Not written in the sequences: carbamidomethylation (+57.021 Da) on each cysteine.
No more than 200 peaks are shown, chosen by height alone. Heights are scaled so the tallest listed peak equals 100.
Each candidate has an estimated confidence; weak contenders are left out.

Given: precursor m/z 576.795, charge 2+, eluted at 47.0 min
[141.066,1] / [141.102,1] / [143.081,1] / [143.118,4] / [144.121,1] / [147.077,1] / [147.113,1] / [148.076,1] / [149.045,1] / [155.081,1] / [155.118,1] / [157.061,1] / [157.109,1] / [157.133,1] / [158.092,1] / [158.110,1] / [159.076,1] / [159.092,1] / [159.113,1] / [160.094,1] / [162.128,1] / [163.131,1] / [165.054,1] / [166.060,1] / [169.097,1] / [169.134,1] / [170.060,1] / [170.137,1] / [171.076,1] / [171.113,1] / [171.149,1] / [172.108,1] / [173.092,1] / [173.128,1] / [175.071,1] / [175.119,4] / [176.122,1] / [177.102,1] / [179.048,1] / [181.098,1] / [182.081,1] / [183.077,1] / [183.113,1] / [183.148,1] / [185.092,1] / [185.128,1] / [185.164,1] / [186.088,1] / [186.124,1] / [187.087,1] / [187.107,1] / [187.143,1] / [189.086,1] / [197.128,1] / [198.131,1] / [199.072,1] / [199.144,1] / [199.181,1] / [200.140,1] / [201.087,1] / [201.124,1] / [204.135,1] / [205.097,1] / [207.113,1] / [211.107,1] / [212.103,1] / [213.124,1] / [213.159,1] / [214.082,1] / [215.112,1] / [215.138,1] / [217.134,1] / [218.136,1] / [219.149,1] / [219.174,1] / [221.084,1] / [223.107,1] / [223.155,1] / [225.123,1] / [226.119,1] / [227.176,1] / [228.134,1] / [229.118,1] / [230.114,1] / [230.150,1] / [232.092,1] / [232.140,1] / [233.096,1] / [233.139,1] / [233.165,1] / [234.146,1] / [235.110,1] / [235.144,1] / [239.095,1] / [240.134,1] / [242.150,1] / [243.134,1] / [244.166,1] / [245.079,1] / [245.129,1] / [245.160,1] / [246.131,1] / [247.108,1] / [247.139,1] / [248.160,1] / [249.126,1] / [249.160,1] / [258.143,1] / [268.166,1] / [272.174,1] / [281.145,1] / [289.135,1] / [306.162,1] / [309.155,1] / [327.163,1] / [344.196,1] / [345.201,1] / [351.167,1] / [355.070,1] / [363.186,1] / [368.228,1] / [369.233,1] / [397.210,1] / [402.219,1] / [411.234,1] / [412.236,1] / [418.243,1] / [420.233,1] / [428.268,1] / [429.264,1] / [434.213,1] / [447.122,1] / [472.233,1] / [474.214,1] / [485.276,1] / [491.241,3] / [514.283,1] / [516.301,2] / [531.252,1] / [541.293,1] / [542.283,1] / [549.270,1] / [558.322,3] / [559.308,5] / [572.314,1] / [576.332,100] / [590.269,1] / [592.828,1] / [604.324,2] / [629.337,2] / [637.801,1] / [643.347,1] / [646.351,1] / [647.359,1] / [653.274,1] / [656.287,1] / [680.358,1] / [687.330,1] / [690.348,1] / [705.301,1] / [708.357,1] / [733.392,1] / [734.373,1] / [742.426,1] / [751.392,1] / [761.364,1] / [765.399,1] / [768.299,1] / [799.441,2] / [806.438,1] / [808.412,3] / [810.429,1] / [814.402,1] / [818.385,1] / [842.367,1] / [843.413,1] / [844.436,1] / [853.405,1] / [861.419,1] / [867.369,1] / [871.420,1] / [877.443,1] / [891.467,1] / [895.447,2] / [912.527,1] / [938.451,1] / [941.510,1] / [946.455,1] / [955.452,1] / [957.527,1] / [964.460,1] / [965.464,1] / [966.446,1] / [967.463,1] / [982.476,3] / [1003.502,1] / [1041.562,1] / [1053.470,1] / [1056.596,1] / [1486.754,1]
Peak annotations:
mz,ion
143.118,a2
144.121,a2 isotope
157.109,y1-H2O
158.092,y1-NH3
171.113,b2
175.119,y1
176.122,y1 isotope
214.082,int SSG-H2O
230.150,a3
232.092,int SSG
240.134,b3-H2O
258.143,b3
327.163,b4-H2O
434.213,y3
474.214,y4-NH3
491.241,y4
531.252,b6-H2O
549.270,b6
604.324,y5
734.373,y6-NH3
751.392,y6
808.412,y7
877.443,y8-H2O
895.447,y8
964.460,y9-H2O
982.476,y9
Best match: GLSSGFIGCVR, 99%
Modifications: only the fixed ones | Elemental formula: C49H81N15O15S | Calculated mass: 1151.5757 Da | Protein match: Basement membrane-specific heparan sulfate proteoglycan core protein (HSPG2, P98160) | Protein positions: 3811-3821 | Observed mass: 1151.575 Da

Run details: Sample organism: Homo sapiens. Sample conditions: material: laser-microdissected glomeruli (FFPE kidney biopsy); clinical group: dense deposit disease. The sample was digested using trypsin.